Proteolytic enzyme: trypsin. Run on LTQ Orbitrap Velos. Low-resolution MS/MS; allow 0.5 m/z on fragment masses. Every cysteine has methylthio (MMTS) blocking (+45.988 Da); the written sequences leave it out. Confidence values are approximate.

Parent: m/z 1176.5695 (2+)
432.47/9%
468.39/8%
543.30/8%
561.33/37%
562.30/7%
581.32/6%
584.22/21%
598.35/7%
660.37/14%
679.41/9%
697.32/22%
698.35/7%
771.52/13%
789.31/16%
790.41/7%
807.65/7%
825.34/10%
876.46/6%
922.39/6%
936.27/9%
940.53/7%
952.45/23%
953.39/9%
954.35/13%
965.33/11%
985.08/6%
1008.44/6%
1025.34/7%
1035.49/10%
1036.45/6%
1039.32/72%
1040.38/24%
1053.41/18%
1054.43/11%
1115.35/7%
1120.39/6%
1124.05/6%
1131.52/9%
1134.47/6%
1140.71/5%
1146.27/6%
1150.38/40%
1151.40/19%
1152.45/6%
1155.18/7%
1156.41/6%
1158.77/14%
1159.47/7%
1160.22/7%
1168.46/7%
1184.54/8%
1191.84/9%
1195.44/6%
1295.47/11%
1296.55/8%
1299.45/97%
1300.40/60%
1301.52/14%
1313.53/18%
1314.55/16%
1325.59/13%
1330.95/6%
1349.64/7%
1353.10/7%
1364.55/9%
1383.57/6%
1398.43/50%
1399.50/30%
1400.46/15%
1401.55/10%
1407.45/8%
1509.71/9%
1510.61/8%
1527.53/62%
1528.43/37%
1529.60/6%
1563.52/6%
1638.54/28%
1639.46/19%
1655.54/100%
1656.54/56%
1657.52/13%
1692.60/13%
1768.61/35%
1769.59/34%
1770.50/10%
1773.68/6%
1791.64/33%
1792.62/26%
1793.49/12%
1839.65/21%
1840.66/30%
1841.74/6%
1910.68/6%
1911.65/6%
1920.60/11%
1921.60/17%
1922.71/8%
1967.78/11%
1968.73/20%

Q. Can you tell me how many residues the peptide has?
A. 22 residues.

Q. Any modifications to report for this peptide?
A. No, nothing to report.

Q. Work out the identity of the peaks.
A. 561.33 [y5]; 660.37 [y6 +V]; 789.31 [y7 +E]; 952.45 [y8 +Y]; 1039.32 [y9 +S]; 1168.46 [y10 +E]; 1299.45 [y11 +M]; 1398.43 [y12 +V]; 1527.53 [y13 +E]; 1655.54 [y14 +Q]; 1768.61 [y15 +I]; 1839.65 [y16 +A]; 1910.68 [y17 +A]; 1967.78 [y18 +G]; 584.22 [b7]; 697.32 [b8 +I]; 825.34 [b9 +Q]; 954.35 [b10 +E]; 1053.41 [b11 +V]; 1184.54 [b12 +M]; 1313.53 [b13 +E]; 1563.52 [b15 +SY]; 1692.60 [b16 +E]; 1791.64 [b17 +V]; 1920.60 [b18 +E]; 1150.38 [y10-H2O]; 1638.54 [y14-NH3]; 679.41 [b8-H2O]; 936.27 [b10-H2O]; 1035.49 [b11-H2O]; 1295.47 [b13-H2O]; 1383.57 [b14-NH3]; 1773.68 [b17-H2O]; 562.30 [y5 isotope]; 698.35 [b8 isotope]; 790.41 [y7 isotope]; 953.39 [y8 isotope]; 1040.38 [y9 isotope]; 1054.43 [b11 isotope]; 1300.40 [y11 isotope]; 1314.55 [b13 isotope]; 1399.50 [y12 isotope]; 1528.43 [y13 isotope]; 1639.46 [y14-NH3 isotope]; 1656.54 [y14 isotope]; 1769.59 [y15 isotope]; 1792.62 [b17 isotope]; 1840.66 [y16 isotope]; 1911.65 [y17 isotope]

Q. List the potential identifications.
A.
1) LGDVGAAIQEVMESYEVEIDGK | 99%